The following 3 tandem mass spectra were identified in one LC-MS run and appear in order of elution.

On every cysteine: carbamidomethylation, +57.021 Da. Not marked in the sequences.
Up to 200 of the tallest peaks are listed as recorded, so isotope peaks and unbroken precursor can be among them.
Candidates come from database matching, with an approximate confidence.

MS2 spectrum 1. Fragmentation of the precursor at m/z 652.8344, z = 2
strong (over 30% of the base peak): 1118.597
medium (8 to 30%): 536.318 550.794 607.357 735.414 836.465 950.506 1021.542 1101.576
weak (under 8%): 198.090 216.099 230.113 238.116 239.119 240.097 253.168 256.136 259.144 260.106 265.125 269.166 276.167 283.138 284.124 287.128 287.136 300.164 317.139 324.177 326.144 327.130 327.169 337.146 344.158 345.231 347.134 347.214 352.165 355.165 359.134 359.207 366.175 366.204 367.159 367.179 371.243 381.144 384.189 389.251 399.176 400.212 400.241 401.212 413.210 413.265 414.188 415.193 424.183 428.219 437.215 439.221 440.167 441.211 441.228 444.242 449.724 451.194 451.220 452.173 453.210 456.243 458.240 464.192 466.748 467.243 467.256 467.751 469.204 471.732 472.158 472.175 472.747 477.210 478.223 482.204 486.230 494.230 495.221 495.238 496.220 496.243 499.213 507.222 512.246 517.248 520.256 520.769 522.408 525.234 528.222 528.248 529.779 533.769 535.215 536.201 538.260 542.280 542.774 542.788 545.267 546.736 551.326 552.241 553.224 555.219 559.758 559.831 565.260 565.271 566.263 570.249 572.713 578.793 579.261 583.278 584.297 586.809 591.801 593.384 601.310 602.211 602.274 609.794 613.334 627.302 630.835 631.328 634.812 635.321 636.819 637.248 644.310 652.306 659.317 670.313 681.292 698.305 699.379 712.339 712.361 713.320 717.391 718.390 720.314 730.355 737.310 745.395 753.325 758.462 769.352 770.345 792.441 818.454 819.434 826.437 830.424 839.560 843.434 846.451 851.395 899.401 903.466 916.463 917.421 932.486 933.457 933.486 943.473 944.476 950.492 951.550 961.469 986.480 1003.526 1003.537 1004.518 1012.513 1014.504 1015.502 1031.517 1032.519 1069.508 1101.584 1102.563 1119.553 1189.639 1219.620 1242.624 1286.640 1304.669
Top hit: DAPANTQAFLTR
ID confidence: high, 99%
Intensity explained: 74% | Backbone bonds with an ion: 10 of 11 | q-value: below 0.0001 | Protein: Thiol:disulfide interchange protein tlpA (CCNA_03788, A0A0H3CED5) | Protein positions: 101-112
Assigned peaks: y2 +TR = 276.17, y3 +L = 389.25, y4 +F = 536.32, y5 +A = 607.36, y6 +Q = 735.41, y7 +T = 836.47, y8 +N = 950.51, y9 +A = 1021.54, y10 +P = 1118.60, y11 +A = 1189.64, b3 +DAP = 284.12, b4 +A = 355.17, b5 +N = 469.20, b6 +T = 570.25, b7 +Q = 698.31, b8 +A = 769.35, y2-17 = 259.14, y3-18 = 371.24, y6-18^2+ = 359.21, y7-18 = 818.45, y7-17 = 819.43, y8-18^2+ = 466.75, y8-17^2+ = 467.24, y9-18 = 1003.53, y9-17 = 1004.52, y10-17 = 1101.58, y10-18^2+ = 550.79, y11-17^2+ = 586.81, b5-18 = 451.19, b5-17 = 452.17, b6-18 = 552.24, b6-17 = 553.22, a4 = 327.17, a5 = 441.21, a7 = 670.31, precursor = 1304.67, int(NT-18) = 198.09, int(NT) = 216.10, int(TQ) = 230.11, int(PAN) = 283.14, int(ANT) = 287.14, int(NTQ-18) = 326.14, int(NTQ) = 344.16, int(PANT) = 384.19, int(ANTQ) = 415.19, int(PANTQ) = 512.25

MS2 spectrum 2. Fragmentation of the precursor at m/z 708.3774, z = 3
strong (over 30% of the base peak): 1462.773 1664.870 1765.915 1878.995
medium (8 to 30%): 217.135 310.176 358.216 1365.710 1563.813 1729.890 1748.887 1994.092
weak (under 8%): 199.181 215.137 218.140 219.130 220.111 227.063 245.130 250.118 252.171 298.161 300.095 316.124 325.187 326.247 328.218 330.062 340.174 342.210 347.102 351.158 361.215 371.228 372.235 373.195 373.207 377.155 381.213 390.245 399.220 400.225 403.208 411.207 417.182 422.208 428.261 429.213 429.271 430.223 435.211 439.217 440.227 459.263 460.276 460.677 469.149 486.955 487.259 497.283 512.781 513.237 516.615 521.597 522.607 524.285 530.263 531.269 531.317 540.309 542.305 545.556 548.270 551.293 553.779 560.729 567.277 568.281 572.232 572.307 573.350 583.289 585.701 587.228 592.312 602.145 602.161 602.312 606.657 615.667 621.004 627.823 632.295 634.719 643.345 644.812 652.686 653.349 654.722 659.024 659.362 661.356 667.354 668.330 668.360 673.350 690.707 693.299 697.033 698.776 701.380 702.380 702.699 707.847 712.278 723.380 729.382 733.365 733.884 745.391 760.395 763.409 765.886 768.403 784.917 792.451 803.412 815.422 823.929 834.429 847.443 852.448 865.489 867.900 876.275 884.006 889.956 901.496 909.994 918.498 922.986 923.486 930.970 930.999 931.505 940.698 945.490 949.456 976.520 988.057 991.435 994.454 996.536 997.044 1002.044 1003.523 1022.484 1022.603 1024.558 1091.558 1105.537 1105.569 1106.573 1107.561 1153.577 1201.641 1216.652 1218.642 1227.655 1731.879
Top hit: MLITTTPFIEGRPVQEYK
ID confidence: high, 99%
Intensity explained: 63% | Backbone bonds with an ion: 15 of 17 | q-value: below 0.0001 | Protein: UPF0145 protein CCNA_02462 (CCNA_02462, B8GZD8) | Protein positions: 1-18
Assigned peaks: y2 +YK = 310.18, y3 +E = 439.22, y3^2+ = 220.11, y4 +Q = 567.28, y6 +PV = 763.41, y8 +GR = 976.52, y9 +E = 1105.57, y10 +I = 1218.64, y11 +F = 1365.71, y12 +P = 1462.77, y13 +T = 1563.81, y14 +T = 1664.87, y15 +T = 1765.92, y16 +I = 1879.00, y17^2+ +L = 996.54, b2 +ML = 245.13, b3 +I = 358.22, b4 +T = 459.26, b6 +TT = 661.36, b13^2+ = 729.38, y6-18 = 745.39, y6-18^2+ = 373.20, y7-18 = 901.50, y10-17 = 1201.64, y12-17^2+ = 723.38, y14-18^2+ = 823.93, y15-17 = 1748.89, y16-18^2+ = 931.00, y16-17^2+ = 931.51, b5-18 = 542.31, b6-18 = 643.35, b15-17^2+ = 834.43, a2 = 217.14, precursor-17^3+ = 702.70, int(IT) = 215.14, int(PVQ) = 325.19, int(LITT) = 429.27, int(EGRP) = 440.23, y4 isotope = 568.28, y17^2+ isotope = 997.04, y9 isotope = 1106.57

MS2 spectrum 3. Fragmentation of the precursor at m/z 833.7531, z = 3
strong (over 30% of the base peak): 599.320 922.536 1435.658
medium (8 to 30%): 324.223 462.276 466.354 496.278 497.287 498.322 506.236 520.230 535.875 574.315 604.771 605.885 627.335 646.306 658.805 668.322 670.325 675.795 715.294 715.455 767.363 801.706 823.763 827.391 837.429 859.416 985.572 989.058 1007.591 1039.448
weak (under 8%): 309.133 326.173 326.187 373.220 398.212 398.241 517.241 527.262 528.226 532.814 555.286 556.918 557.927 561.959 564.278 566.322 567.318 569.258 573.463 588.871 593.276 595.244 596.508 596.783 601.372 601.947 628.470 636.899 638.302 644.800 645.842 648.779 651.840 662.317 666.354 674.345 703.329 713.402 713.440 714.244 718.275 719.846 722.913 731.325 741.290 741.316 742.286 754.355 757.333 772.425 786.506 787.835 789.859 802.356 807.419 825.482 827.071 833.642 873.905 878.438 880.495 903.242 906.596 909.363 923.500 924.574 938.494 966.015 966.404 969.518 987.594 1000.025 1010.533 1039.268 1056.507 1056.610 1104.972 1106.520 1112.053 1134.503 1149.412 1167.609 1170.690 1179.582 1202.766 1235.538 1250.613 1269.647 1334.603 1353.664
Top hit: GPEDNPMAQVPLDAAAPILPETPR
ID confidence: fairly high, 90%
Intensity explained: 26% | Backbone bonds with an ion: 8 of 23 | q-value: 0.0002 | Protein: Methyltransferase (CCNA_03610, A0A0H3CDJ7) | Protein positions: 153-176
Assigned peaks: y3 +TPR = 373.22, y5 +PE = 599.32, y7 +IL = 825.48, y8 +P = 922.54, y9^2+ +A = 497.29, y10^2+ +A = 532.81, b7 = 741.29, b10 +AQV = 1039.45, b14 = 1435.66, int(PLD) = 326.17, int(PMAQV) = 527.26

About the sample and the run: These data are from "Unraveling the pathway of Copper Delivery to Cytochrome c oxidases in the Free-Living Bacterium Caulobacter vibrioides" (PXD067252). The sample under study is from Caulobacter vibrioides NA1000. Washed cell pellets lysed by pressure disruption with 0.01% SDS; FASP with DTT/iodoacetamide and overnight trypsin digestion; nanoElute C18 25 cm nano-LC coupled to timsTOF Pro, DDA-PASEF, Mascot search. Sample conditions: strain: NA1000; material: whole cells. Protein digestion was performed with trypsin. Instrument for these spectra: timsTOF Pro.